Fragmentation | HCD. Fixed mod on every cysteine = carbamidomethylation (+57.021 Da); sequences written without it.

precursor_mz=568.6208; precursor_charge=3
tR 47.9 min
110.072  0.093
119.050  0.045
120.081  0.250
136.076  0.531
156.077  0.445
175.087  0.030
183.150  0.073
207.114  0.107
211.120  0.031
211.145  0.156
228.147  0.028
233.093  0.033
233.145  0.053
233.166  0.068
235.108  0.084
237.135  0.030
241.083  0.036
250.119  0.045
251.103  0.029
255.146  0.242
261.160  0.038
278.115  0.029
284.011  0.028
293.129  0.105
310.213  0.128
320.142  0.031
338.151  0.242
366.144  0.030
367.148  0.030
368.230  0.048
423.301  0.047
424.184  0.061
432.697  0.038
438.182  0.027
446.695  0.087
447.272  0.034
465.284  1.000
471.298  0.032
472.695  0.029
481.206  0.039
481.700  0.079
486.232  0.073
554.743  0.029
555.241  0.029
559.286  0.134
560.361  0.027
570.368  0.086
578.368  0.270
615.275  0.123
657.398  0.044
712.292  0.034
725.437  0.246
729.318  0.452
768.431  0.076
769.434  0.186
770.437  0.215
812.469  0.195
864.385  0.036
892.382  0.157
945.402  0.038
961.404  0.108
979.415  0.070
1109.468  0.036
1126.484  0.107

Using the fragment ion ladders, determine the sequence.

The neutral mass of the precursor (m/z 568.6208, 3+) is 1702.841 Da.

y-ion series, C-terminus onward, starting at 19.018 (water plus a proton):
y1 156.077: +137.059 = H
y2 255.146: +99.069 = V
y3 368.230: +113.084 = L/I
y4 465.284: +97.054 = P
y5 578.368: +113.084 = L/I
y6 725.437: +147.069 = F
y7 812.469: +87.032 = S
Step from the final y ion to the whole peptide (MH+): 891.38 = residues left unassigned

b series, read from the N-terminus, starting from a proton (1.007):
b2 228.147: +227.140 = a gap consistent with A + R, or L/I + N, or Q + V
b4 486.232: +258.085 = tentatively E + E
b5 615.275: +129.043 = E
b6 729.318: +114.043 = N
b7 892.382: +163.064 = Y
b8 979.415: +87.033 = S
b9 1126.484: +147.069 = F

Reading, N- to C-terminus: <gap 227.140><gap 258.085>ENYSFLPLVH (unresolved stretches are given as masses). I and L are not distinguished.

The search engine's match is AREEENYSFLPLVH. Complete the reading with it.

AR accounts for the 227.140 gap (calc. 227.138).
EE accounts for the 258.085 gap (calc. 258.085).
The whole peptide comes to 1702.831 Da, against 1702.841 measured.

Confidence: near certain, 99%
Annotation:
| m/z | ion |
|---|---|
| 465.284 | y4 |
| 136.076 | immonium Y |
| 729.318 | b6 |
| 156.077 | y1 |
| 578.368 | y5 |
| 120.081 | immonium F |
| 725.437 | y6 |
| 255.146 | y2 |
| 812.469 | y7 |
| 892.382 | b7 |
| 211.145 | int LP |
| 310.213 | int PLV |
| 615.275 | b5 |
| 961.404 | b8-H2O |
| 1126.484 | b9 |
| 110.072 | immonium H |
| 446.695 | b7++ |
| 235.108 | b4-NH3++ |
| 481.700 | b8-NH3++ |
| 183.150 | int LP-CO |
| 486.232 | b4 |
| 979.415 | b8 |
| 233.166 | int FL-CO |
| 233.145 | y4++ |
| 368.230 | y3 |
| 423.301 | int LPLV |
| 250.119 | int NY-CO |
| 481.206 | b8-H2O++ |
| 261.160 | int FL |
| 864.385 | a7 |
| 712.292 | b6-NH3 |
| 447.272 | y4-H2O |
| 233.093 | int YS-H2O |
| 471.298 | int FLPL |
| 211.120 | b2-NH3 |
| 237.135 | y2-H2O |
| 251.103 | int YS |
| 555.241 | b9-H2O++ iso1 |
| 278.115 | int NY |
| 554.743 | b9-H2O++ |
| 228.147 | b2 |
| 438.182 | b7-NH3++ |